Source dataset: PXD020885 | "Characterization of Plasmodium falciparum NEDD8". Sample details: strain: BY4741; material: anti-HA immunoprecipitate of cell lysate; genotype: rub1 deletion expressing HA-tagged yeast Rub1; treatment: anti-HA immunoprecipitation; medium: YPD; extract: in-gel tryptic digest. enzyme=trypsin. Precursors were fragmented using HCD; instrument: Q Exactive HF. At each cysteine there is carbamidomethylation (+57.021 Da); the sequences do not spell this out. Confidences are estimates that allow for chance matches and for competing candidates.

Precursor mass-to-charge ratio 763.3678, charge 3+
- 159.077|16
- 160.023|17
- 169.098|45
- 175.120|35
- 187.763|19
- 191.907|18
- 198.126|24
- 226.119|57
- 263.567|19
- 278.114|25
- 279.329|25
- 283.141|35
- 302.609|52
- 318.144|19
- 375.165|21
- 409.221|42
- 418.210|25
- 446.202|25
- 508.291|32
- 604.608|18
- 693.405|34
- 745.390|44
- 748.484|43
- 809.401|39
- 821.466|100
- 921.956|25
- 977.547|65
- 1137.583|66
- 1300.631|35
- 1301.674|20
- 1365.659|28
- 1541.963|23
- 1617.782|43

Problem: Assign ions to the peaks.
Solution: 821.466 (y8) | 1137.583 (y11) | 977.547 (y10) | 226.119 (int. PQ) | 169.098 (int. PA) | 1617.782 (y15) | 409.221 (y3) | 809.401 (y15²⁺) | 283.141 (int. PQG) | 175.120 (y1) | 1300.631 (y12) | 693.405 (y6) | 508.291 (y4) | 278.114 (b3) | 921.956 (y17²⁺) | 418.210 (a5) | 446.202 (b5) | 198.126 (int. PQ-CO) | 375.165 (b4) | 318.144 (int. GYP)

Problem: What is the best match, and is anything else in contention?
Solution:
- GGYPAPQGPYYCGVGAGKVYAR: 0.99

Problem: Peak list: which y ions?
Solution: y1, y3, y4, y6, y8, y10, y11, y12, y15 and y17.